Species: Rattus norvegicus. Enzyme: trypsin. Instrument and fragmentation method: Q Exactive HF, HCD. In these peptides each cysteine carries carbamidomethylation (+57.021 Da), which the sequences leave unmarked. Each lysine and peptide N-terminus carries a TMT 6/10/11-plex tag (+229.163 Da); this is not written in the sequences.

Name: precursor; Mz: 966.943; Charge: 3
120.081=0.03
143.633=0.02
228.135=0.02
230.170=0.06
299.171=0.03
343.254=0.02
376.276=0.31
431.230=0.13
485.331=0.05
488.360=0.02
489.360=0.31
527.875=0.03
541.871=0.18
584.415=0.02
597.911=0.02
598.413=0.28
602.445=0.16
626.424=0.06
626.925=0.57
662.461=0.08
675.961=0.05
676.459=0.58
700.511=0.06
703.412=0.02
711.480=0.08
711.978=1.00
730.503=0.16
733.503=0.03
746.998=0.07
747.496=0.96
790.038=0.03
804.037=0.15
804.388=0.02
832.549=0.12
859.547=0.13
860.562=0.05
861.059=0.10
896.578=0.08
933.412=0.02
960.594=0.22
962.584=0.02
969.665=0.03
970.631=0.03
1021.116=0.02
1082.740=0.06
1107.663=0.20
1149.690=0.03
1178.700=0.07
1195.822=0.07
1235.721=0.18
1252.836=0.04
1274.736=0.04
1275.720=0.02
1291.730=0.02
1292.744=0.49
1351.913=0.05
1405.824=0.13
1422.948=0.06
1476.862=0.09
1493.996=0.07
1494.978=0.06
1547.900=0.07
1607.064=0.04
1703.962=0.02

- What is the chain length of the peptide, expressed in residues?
  22 amino acid residues.

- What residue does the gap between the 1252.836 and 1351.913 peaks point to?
  Spacing 99.077 -> valine (V), residue mass 99.068.

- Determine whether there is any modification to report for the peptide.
  Nope.

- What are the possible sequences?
  IKPTALIGVAAIGGAFTEQILK (prob. 0.99)

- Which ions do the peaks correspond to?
  120.081 is immonium F, 228.135 is internal GVA, 230.170 is tag ion, 299.171 is internal GVAA, 343.254 is b1, 376.276 is y1, 485.331 is b5^2+, 489.360 is y2, 541.871 is b6^2+, 598.413 is b7^2+, 602.445 is y3, 626.925 is b8^2+, 676.459 is b9^2+, 700.511 is b2, 703.412 is y11^2+, 711.978 is b10^2+, 730.503 is y4, 747.496 is b11^2+, 804.037 is b12^2+, 832.549 is b13^2+, 859.547 is y5, 861.059 is b14^2+, 896.578 is b15^2+, 960.594 is y6, 1082.740 is b6, 1107.663 is y7, 1178.700 is y8, 1195.822 is b7, 1235.721 is y9, 1252.836 is b8, 1274.736 is y10-H2O, 1275.720 is y10-NH3, 1292.744 is y10, 1351.913 is b9, 1405.824 is y11, 1422.948 is b10, 1476.862 is y12, 1493.996 is b11, 1547.900 is y13, 1607.064 is b12

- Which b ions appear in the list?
  b1, b2, b5, b6, b7, b8, b9, b10, b11, b12, b13, b14 and b15.

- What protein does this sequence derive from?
  NADP-dependent malic enzyme (Me1, P13697), residues 371 to 392.

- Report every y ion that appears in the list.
  y1, y2, y3, y4, y5, y6, y7, y8, y9, y10, y11, y12 and y13.